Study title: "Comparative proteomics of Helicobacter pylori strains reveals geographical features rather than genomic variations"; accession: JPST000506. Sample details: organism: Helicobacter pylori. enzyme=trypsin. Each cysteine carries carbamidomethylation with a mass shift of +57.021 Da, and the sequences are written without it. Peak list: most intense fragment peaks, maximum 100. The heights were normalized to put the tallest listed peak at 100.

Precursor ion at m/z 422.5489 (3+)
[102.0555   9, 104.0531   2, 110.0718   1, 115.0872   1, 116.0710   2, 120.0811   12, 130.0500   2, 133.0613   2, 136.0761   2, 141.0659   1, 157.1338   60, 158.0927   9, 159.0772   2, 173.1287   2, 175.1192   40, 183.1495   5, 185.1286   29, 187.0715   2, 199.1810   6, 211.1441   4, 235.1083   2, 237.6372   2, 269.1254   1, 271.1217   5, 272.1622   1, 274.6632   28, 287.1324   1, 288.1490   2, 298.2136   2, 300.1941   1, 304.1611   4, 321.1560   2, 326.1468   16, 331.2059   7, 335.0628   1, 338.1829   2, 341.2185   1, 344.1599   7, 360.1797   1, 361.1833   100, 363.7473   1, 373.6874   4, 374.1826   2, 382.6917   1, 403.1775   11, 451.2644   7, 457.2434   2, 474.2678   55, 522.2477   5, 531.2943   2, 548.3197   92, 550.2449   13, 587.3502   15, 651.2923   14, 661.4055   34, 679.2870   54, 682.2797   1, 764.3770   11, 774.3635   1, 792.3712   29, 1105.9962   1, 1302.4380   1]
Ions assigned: 102.0555 [Imm-E], 104.0531 [Imm-M], 120.0811 [Imm-F], 158.0927 [y1-NH3], 159.0772 [GE-CO internal], 175.1192 [y1], 187.0715 [GE internal], 237.6372 [y4^2], 271.1217 [b2-NH3], 287.1324 [y2-NH3], 288.1490 [b2], 304.1611 [y2], 344.1599 [y3-NH3], 361.1833 [y3], 403.1775 [b3], 457.2434 [y4-NH3], 474.2678 [y4], 522.2477 [a4], 550.2449 [b4], 587.3502 [y5], 651.2923 [a5], 679.2870 [b5], 764.3770 [a6], 774.3635 [b6-H2O], 792.3712 [b6]
Putative peptide: MRDFELIGER
Est. probability: 0.99
Mods: none | Share of listed intensity explained: 55% | Cleavages seen: 8 of 9 | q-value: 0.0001 | Protein's organism: Helicobacter pylori | Precursor neutral mass: 1264.625 Da